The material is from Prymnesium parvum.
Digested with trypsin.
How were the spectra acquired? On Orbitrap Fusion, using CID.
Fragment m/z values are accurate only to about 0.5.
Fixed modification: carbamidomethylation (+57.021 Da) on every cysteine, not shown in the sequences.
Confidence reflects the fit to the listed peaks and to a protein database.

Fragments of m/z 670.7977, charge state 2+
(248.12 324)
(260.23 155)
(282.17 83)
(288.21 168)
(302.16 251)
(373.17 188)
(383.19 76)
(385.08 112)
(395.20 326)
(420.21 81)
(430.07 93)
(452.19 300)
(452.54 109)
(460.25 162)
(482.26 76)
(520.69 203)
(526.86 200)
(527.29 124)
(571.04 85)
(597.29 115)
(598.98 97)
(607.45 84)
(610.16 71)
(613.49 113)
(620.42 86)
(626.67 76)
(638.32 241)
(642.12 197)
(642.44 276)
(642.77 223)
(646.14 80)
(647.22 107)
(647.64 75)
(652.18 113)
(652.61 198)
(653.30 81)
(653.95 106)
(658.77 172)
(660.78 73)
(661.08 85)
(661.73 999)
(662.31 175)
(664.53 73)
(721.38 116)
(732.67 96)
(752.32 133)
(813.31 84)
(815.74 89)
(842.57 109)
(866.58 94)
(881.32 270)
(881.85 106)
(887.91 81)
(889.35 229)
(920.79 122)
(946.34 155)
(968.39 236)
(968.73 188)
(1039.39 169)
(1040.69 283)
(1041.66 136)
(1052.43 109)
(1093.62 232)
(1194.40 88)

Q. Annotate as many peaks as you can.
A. y2 (248.12), y3 (395.20), y4 (452.19), y5 (638.32), y6 (752.32), y7 (881.32), y8 (968.39), y9 (1039.39), b2 (302.16), b3 (373.17), b4 (460.25), b7 (889.35), b8 (946.34), b9 (1093.62), b10 (1194.40), parent-H2O^2+ (661.73)

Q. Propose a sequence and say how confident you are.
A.
* (+27.99)-LCASENWGFTK - high, 90%

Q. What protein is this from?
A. Ribosomal protein L10e/L16 domain-containing protein (AB1Y20_003909, A0AB34J8C3), residues 165 to 175.

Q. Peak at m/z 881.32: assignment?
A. That peak, m/z 881.32, is y7: the last 7 residues (ENWGFTK), charge 1+.